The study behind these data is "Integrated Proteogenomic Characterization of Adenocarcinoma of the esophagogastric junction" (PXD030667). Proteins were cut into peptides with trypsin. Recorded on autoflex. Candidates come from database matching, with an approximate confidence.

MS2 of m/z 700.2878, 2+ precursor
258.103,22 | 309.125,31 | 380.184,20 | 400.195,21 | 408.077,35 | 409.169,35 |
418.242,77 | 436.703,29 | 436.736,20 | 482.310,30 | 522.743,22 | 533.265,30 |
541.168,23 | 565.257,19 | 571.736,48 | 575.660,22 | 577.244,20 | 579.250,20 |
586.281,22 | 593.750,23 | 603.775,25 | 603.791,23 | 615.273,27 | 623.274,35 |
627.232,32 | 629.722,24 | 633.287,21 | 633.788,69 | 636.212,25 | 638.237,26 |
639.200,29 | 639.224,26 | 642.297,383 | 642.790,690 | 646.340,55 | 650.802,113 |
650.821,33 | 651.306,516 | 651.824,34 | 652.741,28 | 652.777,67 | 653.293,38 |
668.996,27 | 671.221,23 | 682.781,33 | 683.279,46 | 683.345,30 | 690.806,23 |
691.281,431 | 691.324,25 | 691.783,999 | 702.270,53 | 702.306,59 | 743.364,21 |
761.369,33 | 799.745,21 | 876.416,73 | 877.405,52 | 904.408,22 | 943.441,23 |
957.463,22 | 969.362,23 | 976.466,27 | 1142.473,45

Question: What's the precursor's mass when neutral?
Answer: The neutral mass is 1398.561 Da, from (m/z − 1.00728) × 2.

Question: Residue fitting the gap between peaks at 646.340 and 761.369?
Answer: Gap 115.029: aspartate (D), residue mass 115.027.

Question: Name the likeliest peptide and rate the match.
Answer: QES(ph)VDDLDRDK
ID confidence: high
Close rivals: none

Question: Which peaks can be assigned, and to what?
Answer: 418.242 -> y3, 533.265 -> y4, 646.340 -> y5, 761.369 -> y6, 876.416 -> y7, 1142.473 -> y9, 571.736 -> y9++, 258.103 -> b2, 639.200 -> b5, 627.232 -> b10++, 743.364 -> y6-H2O, 957.463 -> y8-H2O, 522.743 -> y9-H3PO4++, 408.077 -> b3-NH3, 651.306 -> precursor-H3PO4++, 691.281 -> precursor-H2O++, 691.783 -> precursor-NH3++

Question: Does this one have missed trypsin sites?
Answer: 1 left uncut: after R9.

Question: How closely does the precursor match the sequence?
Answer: Theoretical m/z = 700.2905, thus error = -3.8 ppm.